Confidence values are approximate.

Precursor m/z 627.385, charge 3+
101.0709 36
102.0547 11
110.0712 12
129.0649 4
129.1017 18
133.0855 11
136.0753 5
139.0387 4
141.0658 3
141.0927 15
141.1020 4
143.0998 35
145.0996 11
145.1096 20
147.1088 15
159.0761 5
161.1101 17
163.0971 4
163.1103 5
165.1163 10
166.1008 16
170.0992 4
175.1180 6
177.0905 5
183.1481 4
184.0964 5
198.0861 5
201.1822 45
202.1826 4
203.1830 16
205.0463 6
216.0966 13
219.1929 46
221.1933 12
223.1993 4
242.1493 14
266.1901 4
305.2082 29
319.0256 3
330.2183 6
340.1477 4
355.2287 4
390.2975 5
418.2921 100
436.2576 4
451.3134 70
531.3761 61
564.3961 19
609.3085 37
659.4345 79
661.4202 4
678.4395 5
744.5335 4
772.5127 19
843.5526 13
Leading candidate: [iTRAQ8plex]-LIQLASGNTNLK[iTRAQ8plex] - 99%
Modifications: an iTRAQ 8-plex tag on the N-terminus and an iTRAQ 8-plex tag on K12
Matched intensity: 52%
Bonds covered: 8 of 11
Explained peaks: y1 451.3134 | y2 564.3961 | y3 678.4395 | b1 418.2921 | b2 531.3761 | b3 659.4345 | b4 772.5127 | b5 843.5526 | a1 390.2975 | int AS-H2O 141.0658 | int AS 159.0761 | int NT-H2O 198.0861 | int NT 216.0966 | int IQ 242.1493 | int IQL 355.2287 | imm(Q) 101.0709 | tag ion 305.2082

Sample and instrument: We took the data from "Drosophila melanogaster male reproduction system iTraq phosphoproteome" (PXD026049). Sample organism: Drosophila melanogaster. The sample: material: male reproductive system (testis, accessory gland, ejaculatory duct, ejaculatory bulb); extract: TiO2 phosphopeptide enrichment; mixed conditions: Wolbachia wMel-infected and uninfected males, 3 replicates each. Cleaved with trypsin. The fragmentation method was HCD, and the measurements were made on Q Exactive HF.